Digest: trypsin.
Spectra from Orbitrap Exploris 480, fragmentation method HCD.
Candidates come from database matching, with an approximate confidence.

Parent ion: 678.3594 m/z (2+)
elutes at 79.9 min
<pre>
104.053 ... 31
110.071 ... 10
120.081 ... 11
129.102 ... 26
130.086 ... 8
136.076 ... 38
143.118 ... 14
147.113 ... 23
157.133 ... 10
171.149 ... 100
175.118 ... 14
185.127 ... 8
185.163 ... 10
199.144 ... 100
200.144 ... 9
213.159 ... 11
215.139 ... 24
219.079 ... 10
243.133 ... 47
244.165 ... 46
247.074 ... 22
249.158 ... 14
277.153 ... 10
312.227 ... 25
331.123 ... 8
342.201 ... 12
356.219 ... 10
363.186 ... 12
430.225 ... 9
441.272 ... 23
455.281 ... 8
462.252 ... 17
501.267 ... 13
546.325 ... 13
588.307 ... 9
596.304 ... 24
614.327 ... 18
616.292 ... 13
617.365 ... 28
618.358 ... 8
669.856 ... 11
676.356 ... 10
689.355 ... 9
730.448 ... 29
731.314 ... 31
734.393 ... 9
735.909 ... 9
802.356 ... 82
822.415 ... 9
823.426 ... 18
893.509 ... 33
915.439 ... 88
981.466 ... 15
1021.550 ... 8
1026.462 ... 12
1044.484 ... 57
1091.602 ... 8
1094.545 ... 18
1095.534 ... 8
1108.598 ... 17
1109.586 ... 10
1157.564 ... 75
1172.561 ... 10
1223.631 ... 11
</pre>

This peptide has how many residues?
13 residues in total.

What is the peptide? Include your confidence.
VVLELADDAGEPK
ID confidence: 0.99
Alternatives: none

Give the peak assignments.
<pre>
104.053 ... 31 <n/a>
110.071 ... 10 <n/a>
120.081 ... 11 <n/a>
129.102 ... 26 <y1-H2O+>
130.086 ... 8 <y1-NH3+>
136.076 ... 38 <n/a>
143.118 ... 14 <n/a>
147.113 ... 23 <y1+>
157.133 ... 10 <internal LA-CO>
171.149 ... 100 <a2+>
175.118 ... 14 <n/a>
185.127 ... 8 <internal LA>
185.163 ... 10 <internal VL-CO>
199.144 ... 100 <b2+>
200.144 ... 9 <n/a>
213.159 ... 11 <internal VL>
215.139 ... 24 <internal LE-CO>
219.079 ... 10 <n/a>
243.133 ... 47 <internal LE>
244.165 ... 46 <y2+>
247.074 ... 22 <n/a>
249.158 ... 14 <n/a>
277.153 ... 10 <n/a>
312.227 ... 25 <b3+>
331.123 ... 8 <n/a>
342.201 ... 12 <internal VLE>
356.219 ... 10 <internal LEL>
363.186 ... 12 <n/a>
430.225 ... 9 <y4+>
441.272 ... 23 <b4+>
455.281 ... 8 <n/a>
462.252 ... 17 <n/a>
501.267 ... 13 <y5+>
546.325 ... 13 <n/a>
588.307 ... 9 <n/a>
596.304 ... 24 <n/a>
614.327 ... 18 <n/a>
616.292 ... 13 <y6+>
617.365 ... 28 <n/a>
618.358 ... 8 <n/a>
669.856 ... 11 <n/a>
676.356 ... 10 <n/a>
689.355 ... 9 <n/a>
730.448 ... 29 <n/a>
731.314 ... 31 <y7+>
734.393 ... 9 <n/a>
735.909 ... 9 <n/a>
802.356 ... 82 <y8+>
822.415 ... 9 <n/a>
823.426 ... 18 <n/a>
893.509 ... 33 <n/a>
915.439 ... 88 <y9+>
981.466 ... 15 <n/a>
1021.550 ... 8 <n/a>
1026.462 ... 12 <n/a>
1044.484 ... 57 <y10+>
1091.602 ... 8 <n/a>
1094.545 ... 18 <n/a>
1095.534 ... 8 <n/a>
1108.598 ... 17 <n/a>
1109.586 ... 10 <n/a>
1157.564 ... 75 <y11+>
1172.561 ... 10 <n/a>
1223.631 ... 11 <n/a>
</pre>

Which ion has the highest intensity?
The peak at m/z 199.144 is the ion b2+, which here means the first 2 residues (VV), charge 1+.

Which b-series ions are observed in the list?
b2, b3 and b4.

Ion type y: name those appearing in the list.
y1, y2, y4, y5, y6, y7, y8, y9, y10 and y11.

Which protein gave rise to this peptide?
Leu/Ile/Val-binding protein BraC3 (braC3, Q1MDE9, Rhizobium johnstonii), residues 65 to 77; the same sequence is also encoded elsewhere (other genes: 14).